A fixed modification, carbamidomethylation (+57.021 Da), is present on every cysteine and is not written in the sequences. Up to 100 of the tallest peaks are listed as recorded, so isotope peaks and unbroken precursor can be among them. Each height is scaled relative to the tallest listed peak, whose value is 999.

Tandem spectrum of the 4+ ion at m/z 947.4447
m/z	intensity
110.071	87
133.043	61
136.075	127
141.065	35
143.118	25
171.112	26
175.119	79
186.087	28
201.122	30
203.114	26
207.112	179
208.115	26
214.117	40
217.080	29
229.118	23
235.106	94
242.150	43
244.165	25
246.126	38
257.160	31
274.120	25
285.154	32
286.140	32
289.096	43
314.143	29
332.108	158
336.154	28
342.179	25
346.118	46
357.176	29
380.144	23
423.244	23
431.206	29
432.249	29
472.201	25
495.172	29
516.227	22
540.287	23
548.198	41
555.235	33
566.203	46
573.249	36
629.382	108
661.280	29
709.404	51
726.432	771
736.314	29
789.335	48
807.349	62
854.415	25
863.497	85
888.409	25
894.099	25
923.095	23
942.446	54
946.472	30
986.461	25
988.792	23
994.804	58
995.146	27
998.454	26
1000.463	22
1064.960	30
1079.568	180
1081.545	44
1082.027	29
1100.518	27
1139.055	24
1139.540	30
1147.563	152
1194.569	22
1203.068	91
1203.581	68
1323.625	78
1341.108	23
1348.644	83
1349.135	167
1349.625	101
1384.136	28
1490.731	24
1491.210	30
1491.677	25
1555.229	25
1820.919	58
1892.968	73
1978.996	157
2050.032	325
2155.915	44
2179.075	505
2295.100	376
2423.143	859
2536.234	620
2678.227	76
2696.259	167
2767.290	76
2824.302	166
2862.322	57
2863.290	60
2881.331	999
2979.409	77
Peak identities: 175.119 is y1 +R | 629.382 is y5 | 726.432 is y6 +P | 863.497 is y7 +H | 432.249 is y7(2+) | 1079.568 is y9 +SE | 540.287 is y9(2+) | 1323.625 is y11 +ED | 854.415 is y14(2+) +RLD | 1820.919 is y15 +L | 1978.996 is y17 +SA | 2050.032 is y18 +A | 2179.075 is y19 +E | 1147.563 is y20(2+) +D | 2423.143 is y21 +E | 2536.234 is y22 +L | 2696.259 is y23 +C | 1348.644 is y23(2+) | 2767.290 is y24 +A | 1384.136 is y24(2+) | 923.095 is y24(3+) | 2824.302 is y25 +G | 2881.331 is y26 +G | 1490.731 is y27(2+) +V | 235.106 is b2 +AY | 336.154 is b3 +T | 566.203 is b5 +DD | 736.314 is b7 +LG | 807.349 is b8 +A | 709.404 is y6-NH3 | 1081.545 is y19-NH3(2+) | 1139.055 is y20-NH3(2+) | 1203.068 is y21-H2O(2+) | 2678.227 is y23-H2O | 2863.290 is y26-H2O | 548.198 is b5-H2O | 661.280 is b6-H2O | 789.335 is b8-H2O | 888.409 is b9-H2O | 207.112 is a2 | 143.118 is int LG-CO | 171.112 is int LG | 186.087 is int GGA | 201.122 is int DL-CO | 214.117 is int VGG | 217.080 is int TD | 229.118 is int DL | 242.150 is int LGA | 246.126 is int CL-CO | 274.120 is int CL | 285.154 is int GAVG | 286.140 is int DLG | 289.096 is int GAC | 332.108 is int TDD | 346.118 is int GGAC | 357.176 is int DLGA | 380.144 is int YTD | 495.172 is int YTDD | 110.071 is immonium H | 133.043 is immonium C(cam) | 136.075 is immonium Y | 208.115 is a2 isotope | 1349.135 is y23(2+) isotope
Proposed peptide: AYTDDLGAVGGACLEDEASALRLDEDSEHPPMILR, 0.99
Modified residues: only the fixed ones; Chemical formula: C159H252N44O59S2; Theoretical neutral mass: 3785.7513 Da; Bond coverage: 23 of 34; Measured neutral mass: 3785.750 Da

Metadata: The peptides result from digestion with trypsin. For these measurements the instrument was Orbitrap Fusion Lumos.